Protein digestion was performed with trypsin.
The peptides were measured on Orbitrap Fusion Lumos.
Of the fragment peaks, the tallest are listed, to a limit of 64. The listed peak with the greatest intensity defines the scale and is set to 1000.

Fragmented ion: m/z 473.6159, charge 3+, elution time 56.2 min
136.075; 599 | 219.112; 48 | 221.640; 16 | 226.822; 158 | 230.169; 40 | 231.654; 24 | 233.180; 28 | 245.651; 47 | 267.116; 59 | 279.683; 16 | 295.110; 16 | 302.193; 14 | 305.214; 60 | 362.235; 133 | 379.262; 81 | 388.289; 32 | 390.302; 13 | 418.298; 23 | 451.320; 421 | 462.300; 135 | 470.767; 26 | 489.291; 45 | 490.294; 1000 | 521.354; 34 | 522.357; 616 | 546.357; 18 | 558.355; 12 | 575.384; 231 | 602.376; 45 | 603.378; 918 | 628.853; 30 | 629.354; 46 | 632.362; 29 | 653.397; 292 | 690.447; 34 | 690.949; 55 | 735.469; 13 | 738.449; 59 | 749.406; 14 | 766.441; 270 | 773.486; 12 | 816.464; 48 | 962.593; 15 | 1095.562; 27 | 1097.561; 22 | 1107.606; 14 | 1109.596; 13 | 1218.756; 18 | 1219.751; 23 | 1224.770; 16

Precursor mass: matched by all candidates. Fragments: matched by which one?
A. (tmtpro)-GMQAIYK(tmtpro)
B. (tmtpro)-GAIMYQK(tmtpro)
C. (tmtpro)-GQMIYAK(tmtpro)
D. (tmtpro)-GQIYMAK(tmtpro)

D fits best. Matched b and y ion counts: 2 for A, 3 for B, 4 for C and 8 for D.

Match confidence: 99%
Peaks accounted for: Imm-Y = 136.08; int(YM-CO) = 267.12; int(YM) = 295.11; tag ion = 305.21; b1 = 362.24; y1 = 451.32; a2 = 462.30; b2 = 490.29; y2 = 522.36; a3 = 575.38; b3 = 603.38; y3 = 653.40; a4 = 738.45; b4 = 766.44; y4 = 816.46